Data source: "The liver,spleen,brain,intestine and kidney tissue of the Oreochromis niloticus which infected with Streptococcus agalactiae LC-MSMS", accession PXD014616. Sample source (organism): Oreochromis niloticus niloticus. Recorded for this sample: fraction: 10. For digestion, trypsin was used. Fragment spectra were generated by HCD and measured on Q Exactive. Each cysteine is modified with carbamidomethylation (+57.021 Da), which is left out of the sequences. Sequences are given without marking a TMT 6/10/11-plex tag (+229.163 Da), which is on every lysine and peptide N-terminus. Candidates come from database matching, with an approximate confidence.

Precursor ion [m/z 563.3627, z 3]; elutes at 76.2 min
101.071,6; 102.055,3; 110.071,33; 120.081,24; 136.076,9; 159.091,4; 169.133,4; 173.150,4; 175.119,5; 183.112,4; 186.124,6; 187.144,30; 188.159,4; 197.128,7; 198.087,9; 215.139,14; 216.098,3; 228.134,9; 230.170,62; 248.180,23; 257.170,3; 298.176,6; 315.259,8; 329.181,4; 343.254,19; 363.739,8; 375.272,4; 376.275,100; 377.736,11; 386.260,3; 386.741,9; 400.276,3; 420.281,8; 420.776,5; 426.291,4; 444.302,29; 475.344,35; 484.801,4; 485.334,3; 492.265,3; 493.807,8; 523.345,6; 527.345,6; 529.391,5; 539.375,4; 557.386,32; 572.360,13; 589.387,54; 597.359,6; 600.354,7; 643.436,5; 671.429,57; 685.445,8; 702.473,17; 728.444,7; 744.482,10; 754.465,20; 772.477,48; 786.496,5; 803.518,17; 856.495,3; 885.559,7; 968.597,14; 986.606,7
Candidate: ITLNTLTLNVK
Confidence in the match: 0.99
Alternative assignments: none
Calculated mass: 1687.0650 Da | Precursor mass error: +0.8 ppm | From protein: Flotillin (FLOT1, A0A669BWN0) | Residues: 41-51 | Precursor neutral mass: 1687.066 Da | Residues the ladder does not order: none
Peak labels: 376.275 y1, 475.344 y2, 589.387 y3, 702.473 y4, 803.518 y5, 343.254 b1, 444.302 b2, 557.386 b3, 671.429 b4, 772.477 b5, 885.559 b6, 986.606 b7, 572.360 y3-NH3, 685.445 y4-NH3, 786.496 y5-NH3, 426.291 b2-H2O, 539.375 b3-H2O, 754.465 b5-H2O, 968.597 b7-H2O, 315.259 a1, 529.391 a3, 643.436 a4, 744.482 a5, 187.144 internal-TL-CO, 197.128 internal-TL-H2O, 198.087 internal-NT-H2O, 215.139 internal-TL, 216.098 internal-NT, 228.134 internal-LN, 329.181 internal-TLN, 230.170 intact tag